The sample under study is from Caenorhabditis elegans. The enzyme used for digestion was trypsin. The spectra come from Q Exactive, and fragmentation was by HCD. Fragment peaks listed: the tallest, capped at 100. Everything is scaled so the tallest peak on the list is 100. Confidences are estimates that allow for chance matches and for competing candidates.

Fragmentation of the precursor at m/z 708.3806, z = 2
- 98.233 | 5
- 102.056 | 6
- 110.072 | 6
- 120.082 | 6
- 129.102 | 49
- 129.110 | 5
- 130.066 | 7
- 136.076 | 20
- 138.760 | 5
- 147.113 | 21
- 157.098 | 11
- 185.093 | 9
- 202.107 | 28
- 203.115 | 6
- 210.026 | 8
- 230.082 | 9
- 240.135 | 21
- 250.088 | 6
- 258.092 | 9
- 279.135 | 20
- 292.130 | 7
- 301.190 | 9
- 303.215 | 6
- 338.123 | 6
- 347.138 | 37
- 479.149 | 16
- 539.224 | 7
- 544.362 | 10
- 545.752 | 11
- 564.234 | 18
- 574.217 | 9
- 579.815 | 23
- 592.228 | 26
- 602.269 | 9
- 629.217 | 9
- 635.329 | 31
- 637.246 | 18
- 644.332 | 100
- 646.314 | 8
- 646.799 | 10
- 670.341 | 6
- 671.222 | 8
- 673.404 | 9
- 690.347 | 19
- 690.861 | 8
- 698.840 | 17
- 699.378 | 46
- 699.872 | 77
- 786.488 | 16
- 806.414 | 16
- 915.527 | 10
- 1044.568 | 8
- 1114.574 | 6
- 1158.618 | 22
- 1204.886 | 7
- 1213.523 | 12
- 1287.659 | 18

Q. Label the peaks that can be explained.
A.
m/z 147.113: y1 +K
m/z 303.215: y2 +R
m/z 544.362: y4 +QI
m/z 673.404: y5 +E
m/z 786.488: y6 +L
m/z 915.527: y7 +E
m/z 1044.568: y8 +E
m/z 1158.618: y9 +N
m/z 579.815: y9²⁺
m/z 1287.659: y10 +E
m/z 644.332: y10²⁺
m/z 635.329: b10²⁺
m/z 129.102: y1-H2O
m/z 240.135: b2-H2O
m/z 699.378: p-H2O²⁺
m/z 699.872: p-NH3²⁺
m/z 102.056: Imm-E

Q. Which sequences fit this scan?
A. KENEELEQIRK (99%)